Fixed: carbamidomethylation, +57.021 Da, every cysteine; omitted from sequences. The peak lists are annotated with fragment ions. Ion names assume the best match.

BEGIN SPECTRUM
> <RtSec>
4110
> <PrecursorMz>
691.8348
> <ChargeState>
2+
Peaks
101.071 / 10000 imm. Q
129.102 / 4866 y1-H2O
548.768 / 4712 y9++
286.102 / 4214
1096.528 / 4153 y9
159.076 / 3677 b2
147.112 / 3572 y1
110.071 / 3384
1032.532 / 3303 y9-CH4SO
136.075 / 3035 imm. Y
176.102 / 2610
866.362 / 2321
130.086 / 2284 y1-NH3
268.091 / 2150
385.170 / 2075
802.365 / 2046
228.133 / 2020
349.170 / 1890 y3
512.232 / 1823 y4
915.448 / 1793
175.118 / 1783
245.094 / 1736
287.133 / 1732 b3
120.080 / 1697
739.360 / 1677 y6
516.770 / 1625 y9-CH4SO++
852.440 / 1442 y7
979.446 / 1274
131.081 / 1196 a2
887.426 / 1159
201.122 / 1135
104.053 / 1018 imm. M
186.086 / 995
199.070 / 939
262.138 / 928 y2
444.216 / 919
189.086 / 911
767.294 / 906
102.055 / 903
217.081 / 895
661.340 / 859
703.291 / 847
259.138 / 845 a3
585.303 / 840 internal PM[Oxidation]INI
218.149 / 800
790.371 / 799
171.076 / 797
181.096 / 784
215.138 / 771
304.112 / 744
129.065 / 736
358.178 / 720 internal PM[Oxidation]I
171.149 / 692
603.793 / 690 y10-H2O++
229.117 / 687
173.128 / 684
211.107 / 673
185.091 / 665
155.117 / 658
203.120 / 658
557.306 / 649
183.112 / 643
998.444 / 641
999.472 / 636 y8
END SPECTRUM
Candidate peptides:
* TGQPM[Oxidation]INIYSDK (99%)
Modifications: oxidation on M5; Elemental formula: C59H95N15O21S; Calculated monoisotopic mass: 1381.6548 Da; Matched intensity: 52%; Bond coverage: 9 of 11; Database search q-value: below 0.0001; Observed mass: 1381.655 Da

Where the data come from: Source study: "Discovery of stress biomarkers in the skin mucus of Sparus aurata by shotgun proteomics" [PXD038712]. The sample is from Sparus aurata. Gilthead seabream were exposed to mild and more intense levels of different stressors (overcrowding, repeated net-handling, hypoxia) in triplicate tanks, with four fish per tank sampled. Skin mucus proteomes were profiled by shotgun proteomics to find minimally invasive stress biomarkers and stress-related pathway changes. Experimental condition: material: skin mucus; treatment: hypoxia. The protease used was trypsin. Measurements were performed with Q Exactive as the instrument.